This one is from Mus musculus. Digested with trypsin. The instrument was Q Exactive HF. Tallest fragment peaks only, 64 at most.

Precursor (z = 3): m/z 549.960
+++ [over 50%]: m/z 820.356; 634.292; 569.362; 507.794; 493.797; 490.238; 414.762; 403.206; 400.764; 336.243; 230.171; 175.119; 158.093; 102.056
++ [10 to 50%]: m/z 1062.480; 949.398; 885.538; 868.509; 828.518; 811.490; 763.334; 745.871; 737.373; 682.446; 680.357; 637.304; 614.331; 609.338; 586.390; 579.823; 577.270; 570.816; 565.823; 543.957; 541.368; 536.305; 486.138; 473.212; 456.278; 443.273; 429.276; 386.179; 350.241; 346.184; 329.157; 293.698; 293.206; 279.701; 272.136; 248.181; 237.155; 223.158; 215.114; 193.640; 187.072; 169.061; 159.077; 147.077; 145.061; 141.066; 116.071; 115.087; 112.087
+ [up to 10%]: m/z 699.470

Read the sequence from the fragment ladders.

The precursor ion (m/z 549.960, charge 3+) has a neutral mass of 1646.858 Da.

From the C-terminus, the y series, with water plus one proton (19.018) as its origin:
y1 175.119: +156.101 = R
y? 346.184: +171.065 = a gap that may be G + N (this step gives no order)
y? 403.206: +57.022 = G
y? 490.238: +87.032 = S
y? 577.270: +87.032 = S
y? 634.292: +57.022 = G
y? 763.334: +129.042 = E
y? 820.356: +57.022 = G
y? 949.398: +129.042 = E
y? 1062.480: +113.082 = L/I
What is left from the last y ion to MH+: 585.39 = an unassigned stretch

b series, N-terminal residue first, counted from a proton (1.007):
b? 586.390: +585.383 = an unassigned stretch
b? 699.470: +113.080 = L/I
b? 828.518: +129.048 = E
b? 885.538: +57.020 = G

That gives [585.383 Da]LEGEGSSG[171.065 Da]R; these steps do not settle the rest. Mass does not tell L from I, so L stands for either.

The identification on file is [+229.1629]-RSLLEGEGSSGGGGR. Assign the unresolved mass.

585.383 = [+229.1629]-RSL (calculated 585.380)
171.065 = GGG (calculated 171.064)
Its calculated mass is 1646.854 Da, and the precursor gives 1646.858.

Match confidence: 99%
Labelled peaks:
mz,ion
102.06,E immonium
112.09,R-NH3 immonium
145.06,internal GS
158.09,y1-NH3
159.08,internal EG-CO
169.06,internal EG-H2O
175.12,y1
187.07,internal EG
193.64,b1 2+
215.11,y2-NH3
230.17,intact tag
237.16,b2 2+
272.14,y3-NH3
293.70,b3 2+
329.16,y4-NH3
346.18,y4
350.24,b4 2+
386.18,y5-NH3
403.21,y5
414.76,b5 2+
443.27,b6 2+
456.28,b2-NH3
473.21,y6-NH3
490.24,y6
507.79,b7 2+
536.31,b8 2+
543.96,p-H2O 3+
569.36,b3-NH3
570.82,b9-H2O 2+
577.27,y7
579.82,b9 2+
586.39,b3
614.33,b10-H2O 2+
634.29,y8
680.36,b12 2+
682.45,b4-NH3
699.47,b4
763.33,y9
811.49,b5-NH3
820.36,y10
828.52,b5
868.51,b6-NH3
885.54,b6
949.40,y11
1062.48,y12